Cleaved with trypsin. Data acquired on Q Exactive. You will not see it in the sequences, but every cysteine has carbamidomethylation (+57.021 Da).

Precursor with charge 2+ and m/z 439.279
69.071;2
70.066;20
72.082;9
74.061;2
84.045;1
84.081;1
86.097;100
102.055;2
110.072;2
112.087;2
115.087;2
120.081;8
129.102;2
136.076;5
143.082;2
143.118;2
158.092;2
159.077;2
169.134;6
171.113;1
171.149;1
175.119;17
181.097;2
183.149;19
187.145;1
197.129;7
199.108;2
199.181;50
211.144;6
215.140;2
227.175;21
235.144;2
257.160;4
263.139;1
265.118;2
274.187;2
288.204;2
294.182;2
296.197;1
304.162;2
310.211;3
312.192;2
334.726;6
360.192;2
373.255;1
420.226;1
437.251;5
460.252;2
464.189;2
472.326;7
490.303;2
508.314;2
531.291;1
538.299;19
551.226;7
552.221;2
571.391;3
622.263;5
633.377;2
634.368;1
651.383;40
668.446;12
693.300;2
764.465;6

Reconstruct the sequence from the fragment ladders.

The precursor ion (m/z 439.279, charge 2+) has a neutral mass of 876.543 Da.

Reading the y ions from the C-terminus, with water plus a proton (19.018) as the start:
y1 175.119: +156.101 = R
y2 274.187: +99.068 = V
y3 437.251: +163.064 = Y
y4 538.299: +101.048 = T
y5 651.383: +113.084 = L/I
y6 764.465: +113.082 = L/I
End of the y ladder to MH+: 113.09 = L/I

The peptide in the match is ILLTYVR, at 876.543 Da by calculation. The steps do not tell L from I, so the letters chosen there are not shown by the ladders.

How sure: 0.99
Peak assignments: 86.097 is imm L/I; 199.181 is a2; 651.383 is y5; 227.175 is b2; 538.299 is y4; 175.119 is y1; 72.082 is imm V; 764.465 is y6; 437.251 is y3; 136.076 is imm Y; 257.160 is y2-17; 633.377 is y5-18; 235.144 is int YV-28; 274.187 is y2; 158.092 is y1-17; 215.140 is int LT; 112.087 is imm R-17; 74.061 is imm T; 265.118 is int TY; 420.226 is y3-17; 187.145 is int LT-28; 263.139 is int YV
Further peaks fit a co-eluting peptide: VPLPTLAASCER [z=3] - 197.129 is b2; 304.162 is y2; 310.211 is b3; 464.189 is y3; 508.314 is b5; 551.226 is y4; 622.263 is y5; 693.300 is y6